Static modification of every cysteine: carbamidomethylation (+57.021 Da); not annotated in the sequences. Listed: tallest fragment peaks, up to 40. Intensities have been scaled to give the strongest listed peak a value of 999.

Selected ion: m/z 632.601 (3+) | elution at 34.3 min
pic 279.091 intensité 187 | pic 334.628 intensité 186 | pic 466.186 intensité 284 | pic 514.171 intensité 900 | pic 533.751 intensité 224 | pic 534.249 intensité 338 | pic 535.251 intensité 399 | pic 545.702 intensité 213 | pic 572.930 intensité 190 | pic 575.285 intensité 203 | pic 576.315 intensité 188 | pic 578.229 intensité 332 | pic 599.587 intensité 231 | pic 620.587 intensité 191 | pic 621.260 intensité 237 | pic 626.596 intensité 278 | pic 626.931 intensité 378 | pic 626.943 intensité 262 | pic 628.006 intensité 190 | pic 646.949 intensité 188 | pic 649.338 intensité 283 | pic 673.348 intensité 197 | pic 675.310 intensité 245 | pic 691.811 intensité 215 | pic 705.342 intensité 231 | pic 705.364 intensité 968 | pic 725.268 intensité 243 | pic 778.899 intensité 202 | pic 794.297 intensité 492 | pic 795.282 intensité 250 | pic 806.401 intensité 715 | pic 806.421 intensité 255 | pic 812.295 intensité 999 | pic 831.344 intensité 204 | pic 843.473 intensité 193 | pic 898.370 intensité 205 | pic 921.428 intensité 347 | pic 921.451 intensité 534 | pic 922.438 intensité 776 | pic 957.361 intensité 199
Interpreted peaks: 334.63 is b6²⁺; 514.17 is b4; 533.75 is y9-H2O²⁺; 534.25 is y9-NH3²⁺; 535.25 is y4; 545.70 is b10²⁺; 626.60 is prec-H2O³⁺; 626.93 is prec-NH3³⁺; 691.81 is y13²⁺; 705.36 is y6; 725.27 is b7; 794.30 is b8-H2O; 806.40 is y7; 812.30 is b8; 921.43 is y8; 957.36 is b9-H2O
Top candidate: DHCTPGGSYDTGLDLCK
Conf.: firm, 99%
Mods: only the fixed ones
Chemical formula: C77H118N22O30S2
Monoisotopic mass: 1894.7826 Da
Matched intensity: 53%
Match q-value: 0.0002
Taxon: Candidatus Lokiarchaeum
Observed mass: 1894.781 Da
Order not shown by the fragments: D1-T4, P5-G6, G12-L13, D14-K17

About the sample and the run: Taxonomy: Candidatus Lokiarchaeum ossiferum. Conditions of this sample: material: formaldehyde-crosslinked cell lysate; treatment: anti-Lokiactin antibody pull-down; extract: immunoprecipitation, on-bead digest. Digestion enzyme: trypsin. Spectra were acquired on timsTOF HT.